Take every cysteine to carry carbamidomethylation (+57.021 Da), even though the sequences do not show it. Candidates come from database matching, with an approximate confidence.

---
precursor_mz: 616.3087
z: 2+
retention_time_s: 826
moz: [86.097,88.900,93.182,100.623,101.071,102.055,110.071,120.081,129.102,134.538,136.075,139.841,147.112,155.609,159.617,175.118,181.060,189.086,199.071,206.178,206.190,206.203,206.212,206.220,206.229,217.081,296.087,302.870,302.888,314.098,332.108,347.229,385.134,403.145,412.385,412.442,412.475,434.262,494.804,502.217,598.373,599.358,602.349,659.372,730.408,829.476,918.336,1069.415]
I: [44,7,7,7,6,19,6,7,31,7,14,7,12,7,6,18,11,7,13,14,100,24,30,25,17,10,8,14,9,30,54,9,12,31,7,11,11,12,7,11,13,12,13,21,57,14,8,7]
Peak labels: 147.112 -> y1; 347.229 -> y3; 434.262 -> y4; 602.349 -> y6; 659.372 -> y7; 730.408 -> y8; 829.476 -> y9; 217.081 -> b2; 332.108 -> b3; 403.145 -> b4; 502.217 -> b5; 129.102 -> y1-H2O; 199.071 -> b2-H2O; 314.098 -> b3-H2O; 385.134 -> b4-H2O; 102.055 -> a1; 189.086 -> a2; 86.097 -> imm L/I
Candidates:
1. [Acetyl]-SSDAVAGPASSLK, probability 85%
Mods: acetylation on the N-terminus
Theoretical neutral mass: 1230.6092 Da
Mass error: -5.2 ppm
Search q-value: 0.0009
Protein match: Collagen alpha-3(VI) chain (Col6a3, E9PWQ3)
Location: 951-963
Species: Mus musculus
Residues whose order the peaks leave open: S1-S2, P8-A9, S11-L12

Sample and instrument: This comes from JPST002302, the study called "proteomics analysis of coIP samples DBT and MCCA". Material from Mus musculus was analysed. Sample conditions: treatment: IgG control pull-down. Digestion protease: trypsin. MS2 spectra: HCD, acquired on Q Exactive.